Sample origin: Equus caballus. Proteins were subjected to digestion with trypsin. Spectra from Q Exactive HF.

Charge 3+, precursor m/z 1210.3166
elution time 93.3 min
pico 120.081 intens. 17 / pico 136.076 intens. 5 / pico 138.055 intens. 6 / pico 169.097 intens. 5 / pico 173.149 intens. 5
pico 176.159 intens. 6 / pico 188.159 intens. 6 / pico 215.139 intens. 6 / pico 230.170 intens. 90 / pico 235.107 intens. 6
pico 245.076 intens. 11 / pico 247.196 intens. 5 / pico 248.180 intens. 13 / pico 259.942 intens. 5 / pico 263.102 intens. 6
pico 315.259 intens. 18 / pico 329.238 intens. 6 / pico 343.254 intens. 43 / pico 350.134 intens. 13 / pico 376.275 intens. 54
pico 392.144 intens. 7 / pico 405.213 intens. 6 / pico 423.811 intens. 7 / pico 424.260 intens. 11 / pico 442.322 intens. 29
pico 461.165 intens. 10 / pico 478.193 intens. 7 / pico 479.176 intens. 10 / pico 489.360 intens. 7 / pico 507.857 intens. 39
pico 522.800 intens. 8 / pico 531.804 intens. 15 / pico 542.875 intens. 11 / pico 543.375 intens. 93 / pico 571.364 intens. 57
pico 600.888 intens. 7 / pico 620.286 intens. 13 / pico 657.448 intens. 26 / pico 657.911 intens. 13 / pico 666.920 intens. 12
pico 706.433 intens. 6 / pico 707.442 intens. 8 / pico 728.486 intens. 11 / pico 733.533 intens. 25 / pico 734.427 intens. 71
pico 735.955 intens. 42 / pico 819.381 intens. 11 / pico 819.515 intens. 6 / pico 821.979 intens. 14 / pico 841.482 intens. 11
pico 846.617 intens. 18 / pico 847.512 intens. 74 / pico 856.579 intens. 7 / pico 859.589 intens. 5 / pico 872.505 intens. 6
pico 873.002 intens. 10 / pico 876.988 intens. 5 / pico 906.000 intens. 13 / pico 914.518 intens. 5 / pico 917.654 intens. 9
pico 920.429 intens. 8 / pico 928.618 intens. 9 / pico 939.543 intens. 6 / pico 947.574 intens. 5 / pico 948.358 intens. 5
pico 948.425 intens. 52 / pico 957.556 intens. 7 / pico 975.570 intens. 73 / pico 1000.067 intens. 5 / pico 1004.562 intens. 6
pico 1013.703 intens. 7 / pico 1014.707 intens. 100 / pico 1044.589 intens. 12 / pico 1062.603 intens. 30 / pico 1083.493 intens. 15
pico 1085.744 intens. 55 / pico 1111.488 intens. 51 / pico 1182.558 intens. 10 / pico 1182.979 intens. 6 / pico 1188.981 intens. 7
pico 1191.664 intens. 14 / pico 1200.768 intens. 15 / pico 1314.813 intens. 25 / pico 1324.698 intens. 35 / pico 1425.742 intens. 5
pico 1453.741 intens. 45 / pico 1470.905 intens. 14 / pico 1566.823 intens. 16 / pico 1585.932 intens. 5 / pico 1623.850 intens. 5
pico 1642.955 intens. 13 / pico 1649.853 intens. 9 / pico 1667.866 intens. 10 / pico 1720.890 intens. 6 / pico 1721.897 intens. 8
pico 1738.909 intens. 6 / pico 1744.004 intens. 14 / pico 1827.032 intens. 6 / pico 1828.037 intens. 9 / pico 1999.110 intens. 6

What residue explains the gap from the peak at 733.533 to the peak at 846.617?
Delta = 113.084; match: leucine or isoleucine (L/I) (residue mass 113.084).

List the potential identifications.
[TMT6plex]-IVEYLQSFDEITAM[Oxidation]TGDGVNDAPALK[TMT6plex]K[TMT6plex], very strong, 99%

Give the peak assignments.
y5+	1014.71
y6++	543.38
tag ion	230.17
b5+	847.51
b6+	975.57
b4+	734.43
b3+	571.36
y6+	1085.74
y1+	376.28
b10+	1453.74
b1+	343.25
y10++	735.96
y5++	507.86
b9+	1324.70
b7+	1062.60
b2+	442.32
y8+	1314.81
y2+	733.53
y3+	846.62
a1+	315.26
imm F	120.08
b11+	1566.82
y7+	1200.77
y13+	1744.00
b8-H2O+	1191.66
y12++	821.98
y10+	1470.91
y8++	657.91
y12+	1642.96
internal SFD	350.13
b7-H2O+	1044.59
internal DE	245.08
internal SFDE	479.18
y13++ isotope	873.00
b12+	1667.87
y4+	917.65
b12-H2O+	1649.85
y14-CH4SO+ isotope	1828.04
y9++	707.44
b13-H2O+ isotope	1721.90
internal QSFD	478.19
internal FDE	392.14
y3++	423.81
p-CH4SO+++	1188.98
b6-H2O+	957.56
y7++	600.89
internal SF	235.11
y16-CH4SO+	1999.11
internal IT	215.14
a5+	819.52
a4+	706.43
y14-CH4SO+	1827.03
y13++	872.51
internal FD	263.10
b13+	1738.91
b13-H2O+	1720.89
internal YLQ	405.21
internal AP	169.10
a10+	1425.74
y11+	1585.93
imm Y	136.08
a6+	947.57

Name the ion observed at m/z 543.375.
m/z: 543.375 | Ion: y6++ | Description: the last 6 residues (APALKK), charge 2+

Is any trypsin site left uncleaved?
Cleavage did not occur after K26; the total is 1.